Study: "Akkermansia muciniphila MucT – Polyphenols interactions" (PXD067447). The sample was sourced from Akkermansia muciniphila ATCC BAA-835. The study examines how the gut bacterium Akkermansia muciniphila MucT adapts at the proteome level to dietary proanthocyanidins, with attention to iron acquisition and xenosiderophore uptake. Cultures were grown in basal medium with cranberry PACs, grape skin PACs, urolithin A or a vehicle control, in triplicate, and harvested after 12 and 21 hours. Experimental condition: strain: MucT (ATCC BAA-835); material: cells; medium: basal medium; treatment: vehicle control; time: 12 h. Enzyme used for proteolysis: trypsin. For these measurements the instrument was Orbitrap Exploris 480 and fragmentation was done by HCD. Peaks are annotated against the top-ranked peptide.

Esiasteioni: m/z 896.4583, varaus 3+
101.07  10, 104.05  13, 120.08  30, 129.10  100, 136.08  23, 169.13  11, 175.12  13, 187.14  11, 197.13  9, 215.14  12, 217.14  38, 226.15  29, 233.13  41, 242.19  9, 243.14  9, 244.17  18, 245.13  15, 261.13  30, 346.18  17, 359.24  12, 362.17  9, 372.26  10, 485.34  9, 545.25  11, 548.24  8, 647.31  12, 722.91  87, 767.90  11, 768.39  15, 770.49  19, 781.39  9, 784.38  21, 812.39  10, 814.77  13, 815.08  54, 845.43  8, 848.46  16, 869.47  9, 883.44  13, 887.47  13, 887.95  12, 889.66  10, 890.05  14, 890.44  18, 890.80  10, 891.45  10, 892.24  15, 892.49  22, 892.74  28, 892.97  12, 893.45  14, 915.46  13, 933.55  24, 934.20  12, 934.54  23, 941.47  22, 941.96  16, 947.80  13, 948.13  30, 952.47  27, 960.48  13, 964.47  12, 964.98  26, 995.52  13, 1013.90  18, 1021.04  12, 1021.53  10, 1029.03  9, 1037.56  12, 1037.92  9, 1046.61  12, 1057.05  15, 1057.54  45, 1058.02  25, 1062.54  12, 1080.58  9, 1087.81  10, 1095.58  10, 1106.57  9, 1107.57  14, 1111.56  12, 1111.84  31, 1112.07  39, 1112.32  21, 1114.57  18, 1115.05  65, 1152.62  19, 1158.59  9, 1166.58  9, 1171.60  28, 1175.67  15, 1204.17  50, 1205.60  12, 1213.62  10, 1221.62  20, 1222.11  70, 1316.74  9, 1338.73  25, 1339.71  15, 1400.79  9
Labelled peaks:
- Imm-Q, 101.07
- Imm-M, 104.05
- y1-H2O, 129.10
- Imm-Y, 136.08
- b2-CH4SO, 197.13
- y2-H2O, 226.15
- a2, 233.13
- y2, 244.17
- b2, 261.13
- b3, 362.17
- y3, 372.26
- y4, 485.34
- b5, 548.24
- b6, 647.31
- y7, 770.49
- y15²⁺, 869.47
- prec-H2O³⁺, 890.44
- y8, 933.55
- y18²⁺, 1021.04
- y9, 1046.61
- y10, 1175.67
- y22-NH3²⁺, 1205.60
- y11, 1338.73
Ranking:
1. M(+15.99)LTDAVTSDASQIYELYGIDIKPK	high
PTMs: oxidation on M1
Elemental formula: C119H191N27O41S
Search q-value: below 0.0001
Stretches of unproven order: M1-L2, D4-A5, T7-D9, A10-I13, G18-D20, P23-K24